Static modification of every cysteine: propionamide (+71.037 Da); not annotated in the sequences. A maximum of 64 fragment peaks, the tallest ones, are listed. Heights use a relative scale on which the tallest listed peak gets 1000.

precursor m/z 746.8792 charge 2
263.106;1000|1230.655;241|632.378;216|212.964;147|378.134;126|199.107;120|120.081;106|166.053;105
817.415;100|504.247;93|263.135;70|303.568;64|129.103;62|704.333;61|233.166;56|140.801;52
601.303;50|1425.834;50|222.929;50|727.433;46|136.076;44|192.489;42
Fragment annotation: 166.05 [y1 +M[+15.9949]]; 263.11 [y2 +P]; 378.13 [y3 +D]; 727.43 [b7]; 1230.66 [b12]; 199.11 [y2-64]
Peptide matches:
  KGSLLIDSSTIDPM[+15.9949] [85%]
Mods: oxidation on M14
Formula: C63H109N15O24S
Mass error: -3.5 ppm
Backbone bonds with an ion: 4 of 13
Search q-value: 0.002

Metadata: The sample was prepared from Bos taurus. Recorded for this sample: strain: German Holstein; material: kidney cortex and medulla; medium: total mixed ration, 15% crude protein. Proteolytic enzyme: trypsin. Spectrometer: Q Exactive HF.